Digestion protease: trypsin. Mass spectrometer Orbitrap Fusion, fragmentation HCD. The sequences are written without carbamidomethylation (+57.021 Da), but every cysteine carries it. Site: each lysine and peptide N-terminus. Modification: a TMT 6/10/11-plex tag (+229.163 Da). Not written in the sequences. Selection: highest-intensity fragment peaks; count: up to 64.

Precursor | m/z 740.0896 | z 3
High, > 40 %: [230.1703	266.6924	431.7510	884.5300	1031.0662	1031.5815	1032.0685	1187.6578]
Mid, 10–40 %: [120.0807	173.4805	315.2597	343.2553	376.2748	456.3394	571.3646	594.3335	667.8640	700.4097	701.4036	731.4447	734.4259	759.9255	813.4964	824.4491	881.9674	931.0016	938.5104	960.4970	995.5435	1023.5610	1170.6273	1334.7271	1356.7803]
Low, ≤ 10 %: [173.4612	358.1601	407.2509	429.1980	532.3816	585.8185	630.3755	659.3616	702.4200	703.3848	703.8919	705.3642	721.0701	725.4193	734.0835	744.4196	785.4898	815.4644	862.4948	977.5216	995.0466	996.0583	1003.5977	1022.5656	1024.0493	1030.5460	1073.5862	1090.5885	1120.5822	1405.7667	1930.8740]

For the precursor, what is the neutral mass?
(m/z − 1.00728) × 3 = 2217.247 Da.

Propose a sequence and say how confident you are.
IIDELAFPIDTNDRK
Probability correct: 99%
Alternatives: none found

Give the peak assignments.
376.2748 [y1]; 532.3816 [y2]; 266.6924 [y2²⁺]; 862.4948 [y5]; 431.7510 [y5²⁺]; 977.5216 [y6]; 1187.6578 [y8]; 594.3335 [y8²⁺]; 1334.7271 [y9]; 667.8640 [y9²⁺]; 1405.7667 [y10]; 703.3848 [y10²⁺]; 759.9255 [y11²⁺]; 824.4491 [y12²⁺]; 881.9674 [y13²⁺]; 938.5104 [y14²⁺]; 343.2553 [b1]; 456.3394 [b2]; 571.3646 [b3]; 700.4097 [b4]; 813.4964 [b5]; 884.5300 [b6]; 630.3755 [y3-NH3]; 744.4196 [y4-NH3]; 960.4970 [y6-NH3]; 1073.5862 [y7-NH3]; 1170.6273 [y8-NH3]; 585.8185 [y8-NH3²⁺]; 659.3616 [y9-NH3²⁺]; 315.2597 [a1]; 734.0835 [precursor-H2O³⁺]; 358.1601 [int IDE]; 429.1980 [int DELA]; 120.0807 [imm F]; 230.1703 [whole tag]; 703.8919 [y10²⁺ isotope]

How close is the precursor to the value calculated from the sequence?
Expected m/z 740.0876; deviation +2.7 ppm.

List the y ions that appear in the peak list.
y1, y2, y5, y6, y8, y9, y10, y11, y12, y13 and y14.

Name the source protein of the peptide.
T-complex protein 1 subunit gamma (CHLRE_10g443250v5, A8II42), residues 134 to 148.